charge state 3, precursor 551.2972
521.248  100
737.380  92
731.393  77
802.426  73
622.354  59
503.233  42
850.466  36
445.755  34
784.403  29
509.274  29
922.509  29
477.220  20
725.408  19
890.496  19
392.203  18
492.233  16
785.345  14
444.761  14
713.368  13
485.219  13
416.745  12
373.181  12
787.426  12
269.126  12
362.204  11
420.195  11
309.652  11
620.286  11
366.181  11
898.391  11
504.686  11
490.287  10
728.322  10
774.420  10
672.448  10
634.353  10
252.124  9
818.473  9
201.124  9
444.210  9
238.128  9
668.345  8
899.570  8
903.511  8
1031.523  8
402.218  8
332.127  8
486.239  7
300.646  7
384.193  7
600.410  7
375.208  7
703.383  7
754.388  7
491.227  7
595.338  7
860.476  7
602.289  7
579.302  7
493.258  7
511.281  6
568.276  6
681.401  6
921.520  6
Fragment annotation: 362.204 y3+ | 509.274 y4+ | 622.354 y5+ | 737.380 y6+ | 850.466 y7+ | 921.520 y8+ | 420.195 b4+ | 521.248 b5+ | 309.652 b6++ | 731.393 b7+ | 802.426 b8+ | 903.511 y8-H2O+ | 503.233 b5-H2O+ | 252.124 b5-H2O++ | 300.646 b6-H2O++ | 713.368 b7-H2O+ | 784.403 b8-H2O+ | 392.203 a4+
Proposed peptide: HPNATPIALDIFNTK (99%)
Elemental formula: C75H118N20O22 | Theoretical neutral mass: 1650.8730 Da | Precursor mass error: -1.9 ppm | Cleavages seen: 9 of 14 | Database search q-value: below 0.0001 | Source protein: Saccharopine dehydrogenase, NADP-dependent (SAMN05444388_101580, A0A1M5GVA2) | Position in protein: 48-62 | Precursor neutral mass: 1650.870 Da | Order not shown by the fragments: H1-A4, N13-K15

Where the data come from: This one is from Flavobacterium johnsoniae. The proteins had been digested by trypsin. Recorded on timsTOF Pro.